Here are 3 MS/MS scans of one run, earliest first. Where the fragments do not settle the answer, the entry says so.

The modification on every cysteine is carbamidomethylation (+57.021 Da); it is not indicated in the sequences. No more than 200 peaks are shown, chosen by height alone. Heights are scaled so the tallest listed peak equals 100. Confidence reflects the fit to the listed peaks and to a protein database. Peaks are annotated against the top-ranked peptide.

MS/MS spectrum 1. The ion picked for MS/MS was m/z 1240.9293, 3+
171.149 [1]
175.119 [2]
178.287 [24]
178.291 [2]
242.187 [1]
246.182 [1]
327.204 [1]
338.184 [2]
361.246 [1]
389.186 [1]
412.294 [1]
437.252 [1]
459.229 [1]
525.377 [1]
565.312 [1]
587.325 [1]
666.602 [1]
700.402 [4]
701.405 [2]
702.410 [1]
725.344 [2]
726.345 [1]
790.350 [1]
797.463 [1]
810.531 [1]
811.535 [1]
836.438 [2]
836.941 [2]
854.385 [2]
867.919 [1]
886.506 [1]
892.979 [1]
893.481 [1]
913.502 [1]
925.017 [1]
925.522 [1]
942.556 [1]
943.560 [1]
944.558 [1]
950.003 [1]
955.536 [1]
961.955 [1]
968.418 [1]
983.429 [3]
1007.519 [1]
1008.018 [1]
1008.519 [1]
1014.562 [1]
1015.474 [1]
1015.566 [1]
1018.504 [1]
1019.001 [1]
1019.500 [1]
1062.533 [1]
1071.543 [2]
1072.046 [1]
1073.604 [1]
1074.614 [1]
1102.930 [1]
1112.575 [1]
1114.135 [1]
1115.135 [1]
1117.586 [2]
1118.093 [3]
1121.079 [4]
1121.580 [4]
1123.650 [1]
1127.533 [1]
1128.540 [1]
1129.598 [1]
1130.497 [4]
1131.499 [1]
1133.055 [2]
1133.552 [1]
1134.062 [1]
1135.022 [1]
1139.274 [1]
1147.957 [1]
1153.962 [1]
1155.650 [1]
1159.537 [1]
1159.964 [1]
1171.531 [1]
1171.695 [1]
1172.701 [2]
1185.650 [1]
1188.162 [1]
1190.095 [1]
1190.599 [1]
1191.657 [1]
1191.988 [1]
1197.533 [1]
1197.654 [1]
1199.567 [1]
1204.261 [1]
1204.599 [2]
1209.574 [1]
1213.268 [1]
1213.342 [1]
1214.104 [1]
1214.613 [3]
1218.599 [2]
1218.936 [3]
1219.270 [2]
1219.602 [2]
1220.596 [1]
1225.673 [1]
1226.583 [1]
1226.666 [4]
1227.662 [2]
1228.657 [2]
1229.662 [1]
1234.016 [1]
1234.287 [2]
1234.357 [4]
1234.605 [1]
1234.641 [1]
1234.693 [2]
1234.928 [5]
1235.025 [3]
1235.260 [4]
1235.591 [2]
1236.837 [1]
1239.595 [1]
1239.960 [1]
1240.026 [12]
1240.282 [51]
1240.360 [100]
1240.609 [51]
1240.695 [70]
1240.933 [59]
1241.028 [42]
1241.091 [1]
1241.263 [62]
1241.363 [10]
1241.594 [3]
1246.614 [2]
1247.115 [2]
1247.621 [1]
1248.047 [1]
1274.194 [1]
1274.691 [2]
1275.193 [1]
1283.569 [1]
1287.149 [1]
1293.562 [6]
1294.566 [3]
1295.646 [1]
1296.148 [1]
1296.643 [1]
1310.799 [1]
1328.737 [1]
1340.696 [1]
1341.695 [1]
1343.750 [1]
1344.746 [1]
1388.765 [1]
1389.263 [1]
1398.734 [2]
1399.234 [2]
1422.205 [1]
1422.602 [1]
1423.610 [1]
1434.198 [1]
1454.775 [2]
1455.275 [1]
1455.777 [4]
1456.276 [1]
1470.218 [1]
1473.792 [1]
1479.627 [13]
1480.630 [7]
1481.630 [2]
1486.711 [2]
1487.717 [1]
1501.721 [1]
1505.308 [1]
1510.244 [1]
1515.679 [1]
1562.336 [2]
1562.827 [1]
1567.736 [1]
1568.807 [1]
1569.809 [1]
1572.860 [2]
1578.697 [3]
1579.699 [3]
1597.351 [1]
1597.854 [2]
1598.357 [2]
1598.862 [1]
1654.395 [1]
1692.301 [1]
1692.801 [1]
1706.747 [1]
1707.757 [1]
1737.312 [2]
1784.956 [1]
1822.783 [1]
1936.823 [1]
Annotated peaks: {"171.149": "a2", "175.119": "y1", "338.184": "y2", "389.186": "internal-MEK", "437.252": "y3", "459.229": "b4", "565.312": "y4", "587.325": "b5", "725.344": "y5", "726.345": "y5 M+1", "797.463": "b7", "836.438": "b16++", "836.941": "b16++ M+1", "854.385": "y6", "892.979": "b17++", "893.481": "b17++ M+1", "950.003": "b18++", "955.536": "b9", "968.418": "y15++", "983.429": "y7", "1007.519": "b19++", "1008.018": "b19++ M+1", "1008.519": "b19++ M+2", "1062.533": "b20-H2O++", "1071.543": "b20++", "1072.046": "b20++ M+1", "1112.575": "b21-NH3++", "1121.079": "b21++", "1121.580": "b21++ M+1", "1130.497": "y8", "1131.499": "y8 M+1", "1155.650": "b11", "1214.104": "b23++", "1214.613": "b23++ M+1", "1234.928": "p-NH3+++", "1235.260": "p-NH3+++ M+1", "1235.591": "p-NH3+++ M+2", "1293.562": "y9", "1294.566": "y9 M+1", "1295.646": "b24++", "1296.148": "b24++ M+1", "1296.643": "b24++ M+2", "1422.602": "y10", "1423.610": "y10 M+1", "1479.627": "y11", "1480.630": "y11 M+1", "1481.630": "y11 M+2", "1578.697": "y12", "1579.699": "y12 M+1", "1706.747": "y13", "1707.757": "y13 M+1", "1784.956": "b17"}
Likeliest peptide: VVMEKPLGTSLATSQEINDQVGEYFEECQVYR isolated at M+1 (strong)
Intensity explained: 14%

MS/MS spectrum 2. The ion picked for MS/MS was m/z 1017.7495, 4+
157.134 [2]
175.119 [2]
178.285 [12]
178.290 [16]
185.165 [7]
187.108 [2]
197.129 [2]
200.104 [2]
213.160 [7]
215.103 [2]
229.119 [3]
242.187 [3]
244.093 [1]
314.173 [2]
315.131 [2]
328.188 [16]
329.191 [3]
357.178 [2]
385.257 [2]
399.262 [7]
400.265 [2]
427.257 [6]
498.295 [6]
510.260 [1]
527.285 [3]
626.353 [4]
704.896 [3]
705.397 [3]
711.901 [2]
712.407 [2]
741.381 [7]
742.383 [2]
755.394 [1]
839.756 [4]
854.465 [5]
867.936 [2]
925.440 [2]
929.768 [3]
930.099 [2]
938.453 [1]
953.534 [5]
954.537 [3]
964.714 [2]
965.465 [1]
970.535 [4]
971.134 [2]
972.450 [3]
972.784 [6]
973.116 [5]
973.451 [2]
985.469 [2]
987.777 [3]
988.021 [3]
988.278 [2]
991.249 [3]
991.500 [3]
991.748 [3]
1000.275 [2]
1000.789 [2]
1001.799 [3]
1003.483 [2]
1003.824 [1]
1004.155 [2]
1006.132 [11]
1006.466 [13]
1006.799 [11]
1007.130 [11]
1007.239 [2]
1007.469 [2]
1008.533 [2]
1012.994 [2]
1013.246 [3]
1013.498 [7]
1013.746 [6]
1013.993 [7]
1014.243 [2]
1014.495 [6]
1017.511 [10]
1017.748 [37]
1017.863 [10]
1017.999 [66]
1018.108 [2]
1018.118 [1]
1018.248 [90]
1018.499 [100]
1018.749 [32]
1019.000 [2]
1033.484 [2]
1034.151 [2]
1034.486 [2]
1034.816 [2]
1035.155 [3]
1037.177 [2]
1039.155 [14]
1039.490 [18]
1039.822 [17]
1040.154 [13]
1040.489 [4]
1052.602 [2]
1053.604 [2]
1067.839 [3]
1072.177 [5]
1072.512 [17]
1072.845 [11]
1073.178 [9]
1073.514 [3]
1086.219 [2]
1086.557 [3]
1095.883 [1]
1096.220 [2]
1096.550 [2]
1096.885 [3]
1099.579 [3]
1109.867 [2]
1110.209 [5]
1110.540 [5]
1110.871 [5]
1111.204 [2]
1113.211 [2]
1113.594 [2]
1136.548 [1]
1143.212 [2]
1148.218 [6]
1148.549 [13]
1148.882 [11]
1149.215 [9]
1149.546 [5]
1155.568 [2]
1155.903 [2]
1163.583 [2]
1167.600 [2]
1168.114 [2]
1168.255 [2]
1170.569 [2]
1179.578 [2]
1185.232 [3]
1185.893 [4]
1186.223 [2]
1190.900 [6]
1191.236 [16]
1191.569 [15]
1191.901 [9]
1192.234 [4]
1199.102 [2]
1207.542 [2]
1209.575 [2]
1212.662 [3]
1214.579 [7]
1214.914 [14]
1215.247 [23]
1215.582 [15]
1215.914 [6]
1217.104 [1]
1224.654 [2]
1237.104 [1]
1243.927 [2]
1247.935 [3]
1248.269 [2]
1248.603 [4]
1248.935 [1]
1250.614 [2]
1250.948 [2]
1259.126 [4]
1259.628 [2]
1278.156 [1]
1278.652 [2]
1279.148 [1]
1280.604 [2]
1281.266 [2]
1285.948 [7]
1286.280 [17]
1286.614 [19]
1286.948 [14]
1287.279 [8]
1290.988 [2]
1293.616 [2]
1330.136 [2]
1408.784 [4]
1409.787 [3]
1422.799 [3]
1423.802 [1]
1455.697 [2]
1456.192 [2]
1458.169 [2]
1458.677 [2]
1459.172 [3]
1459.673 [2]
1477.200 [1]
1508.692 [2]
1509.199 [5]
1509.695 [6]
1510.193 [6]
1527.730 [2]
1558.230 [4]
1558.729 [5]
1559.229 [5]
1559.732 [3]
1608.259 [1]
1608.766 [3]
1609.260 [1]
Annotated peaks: {"175.119": "y1", "185.165": "a2", "187.108": "internal-VD-CO", "197.129": "internal-PV", "200.104": "internal-AQ", "213.160": "b2", "215.103": "internal-VD", "229.119": "internal-DL", "244.093": "internal-QD", "314.173": "internal-VDV", "315.131": "internal-AQD", "328.188": "b3", "329.191": "b3 M+1", "357.178": "internal-QDL", "385.257": "y3", "399.262": "a4", "400.265": "a4 M+1", "427.257": "b4", "498.295": "b5", "626.353": "b6", "704.896": "y13++", "705.397": "y13++ M+1", "741.381": "b7", "742.383": "b7 M+1", "854.465": "b8", "953.534": "b9", "954.537": "b9 M+1", "964.714": "y35++++", "970.535": "y9", "972.450": "y26+++", "972.784": "y26+++ M+1", "973.116": "y26+++ M+2", "973.451": "y26+++ M+3", "1006.132": "y27+++", "1006.466": "y27+++ M+1", "1006.799": "y27+++ M+2", "1007.130": "y27+++ M+3", "1013.246": "p-H2O++++", "1013.498": "p-NH3++++", "1013.746": "p-NH3++++ M+1", "1013.993": "p-NH3++++ M+2", "1014.243": "p-NH3++++ M+3", "1017.748": "p++++", "1017.999": "p++++ M+1", "1018.248": "p++++ M+2", "1018.499": "p++++ M+3", "1039.155": "y28+++", "1039.490": "y28+++ M+1", "1039.822": "y28+++ M+2", "1040.154": "y28+++ M+3", "1052.602": "b10", "1053.604": "b10 M+1", "1072.177": "y29+++", "1099.579": "y10", "1109.867": "y30+++", "1110.209": "y30+++ M+1", "1110.540": "y30+++ M+2", "1110.871": "y30+++ M+3", "1148.218": "y31+++", "1148.549": "y31+++ M+1", "1148.882": "y31+++ M+2", "1149.215": "y31+++ M+3", "1190.900": "y32+++", "1191.236": "y32+++ M+1", "1191.569": "y32+++ M+2", "1191.901": "y32+++ M+3", "1212.662": "y11", "1214.579": "y33+++", "1214.914": "y33+++ M+1", "1215.247": "y33+++ M+2", "1215.582": "y33+++ M+3", "1285.948": "y35+++", "1286.280": "y35+++ M+1", "1286.614": "y35+++ M+2", "1286.948": "y35+++ M+3", "1408.784": "y13", "1409.787": "y13 M+1", "1458.169": "y26++", "1458.677": "y26++ M+1", "1459.172": "y26++ M+2", "1459.673": "y26++ M+3", "1508.692": "y27++", "1509.199": "y27++ M+1", "1509.695": "y27++ M+2", "1510.193": "y27++ M+3", "1558.230": "y28++", "1558.729": "y28++ M+1", "1559.229": "y28++ M+2", "1559.732": "y28++ M+3"}
Likeliest peptide: LVDVAQDLVVTE[Methyl]DDCGTHEGIM[Oxidation]MTPVIEGGDVKEPLR (very weak); LVDVAQDLVVTEDDCGTHE[Methyl]GIM[Oxidation]MTPVIEGGDVKEPLR (very weak); LVDVAQDLVVTE[Methyl]DDCGTHEGIMM[Oxidation]TPVIEGGDVKEPLR (very weak)
These differ only in where the modification sits.

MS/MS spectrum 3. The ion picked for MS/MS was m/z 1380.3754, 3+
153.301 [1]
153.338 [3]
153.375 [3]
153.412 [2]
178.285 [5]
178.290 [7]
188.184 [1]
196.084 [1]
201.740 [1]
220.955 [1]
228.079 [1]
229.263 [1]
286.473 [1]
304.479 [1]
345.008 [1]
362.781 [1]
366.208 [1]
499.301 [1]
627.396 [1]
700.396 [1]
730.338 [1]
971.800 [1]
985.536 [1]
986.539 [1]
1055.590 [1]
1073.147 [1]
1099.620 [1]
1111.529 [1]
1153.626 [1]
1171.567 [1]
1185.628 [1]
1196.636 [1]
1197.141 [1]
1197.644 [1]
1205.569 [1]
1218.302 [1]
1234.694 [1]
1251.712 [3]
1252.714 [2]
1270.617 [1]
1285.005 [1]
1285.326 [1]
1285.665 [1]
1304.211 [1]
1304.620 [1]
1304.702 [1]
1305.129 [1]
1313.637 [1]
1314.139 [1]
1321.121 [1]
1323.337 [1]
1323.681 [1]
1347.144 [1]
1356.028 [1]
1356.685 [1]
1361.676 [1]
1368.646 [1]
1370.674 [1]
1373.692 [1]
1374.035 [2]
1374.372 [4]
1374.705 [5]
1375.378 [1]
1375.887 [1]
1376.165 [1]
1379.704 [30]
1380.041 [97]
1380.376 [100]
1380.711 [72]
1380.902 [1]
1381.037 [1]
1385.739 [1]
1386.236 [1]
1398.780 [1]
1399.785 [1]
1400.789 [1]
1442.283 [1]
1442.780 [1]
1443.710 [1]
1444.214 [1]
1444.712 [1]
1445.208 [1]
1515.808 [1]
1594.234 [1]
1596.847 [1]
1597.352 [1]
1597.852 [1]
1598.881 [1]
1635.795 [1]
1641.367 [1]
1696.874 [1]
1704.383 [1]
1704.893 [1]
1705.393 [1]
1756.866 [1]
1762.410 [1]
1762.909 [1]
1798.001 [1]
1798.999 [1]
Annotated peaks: {"499.301": "y4", "627.396": "y5", "730.338": "b7", "1055.590": "y9", "1153.626": "y20++", "1234.694": "y11-NH3", "1251.712": "y11", "1252.714": "y11 M+1", "1270.617": "b22++", "1304.211": "y23++", "1304.702": "y23++ M+1", "1323.337": "y34+++", "1323.681": "y34+++ M+1", "1361.676": "b24-H2O++", "1368.646": "b12", "1370.674": "b24++", "1374.035": "p-H2O+++", "1374.372": "p-H2O+++ M+1", "1374.705": "p-H2O+++ M+2", "1380.041": "p+++", "1380.376": "p+++ M+1", "1380.711": "p+++ M+2", "1381.037": "p+++ M+3", "1385.739": "y24++", "1386.236": "y24++ M+1", "1398.780": "y12", "1399.785": "y12 M+1", "1400.789": "y12 M+2", "1442.283": "y25++", "1442.780": "y25++ M+1", "1515.808": "y26++", "1598.881": "y14", "1762.410": "y30++", "1762.909": "y30++ M+1", "1798.001": "y16", "1798.999": "y16 M+1"}
Likeliest peptide: GLDSNKDQSYFLYTLSHEQ[Deamidated]IAQSLFPVGELEKPQVR isolated at M+1 (moderate); GLDSNKDQSYFLYTLSHEQIAQSLFPVGELEKPQVR isolated at M+2 (very weak); GLDSNKDQSYFLYTLSHEQIAQ[Deamidated]SLFPVGELEKPQVR isolated at M+1 (very weak)
Either deamidation, or the instrument picked a heavier isotope.

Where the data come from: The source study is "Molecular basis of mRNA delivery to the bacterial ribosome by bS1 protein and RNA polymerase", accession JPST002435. The sample is from Escherichia coli. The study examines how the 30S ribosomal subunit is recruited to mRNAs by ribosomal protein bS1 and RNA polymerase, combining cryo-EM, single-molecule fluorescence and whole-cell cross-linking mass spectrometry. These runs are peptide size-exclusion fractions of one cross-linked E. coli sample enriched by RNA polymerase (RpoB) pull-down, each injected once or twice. Recorded for this sample: fraction: peptide SEC fraction 5. Proteolysis: trypsin. Run on Orbitrap Fusion Lumos, fragmented with HCD.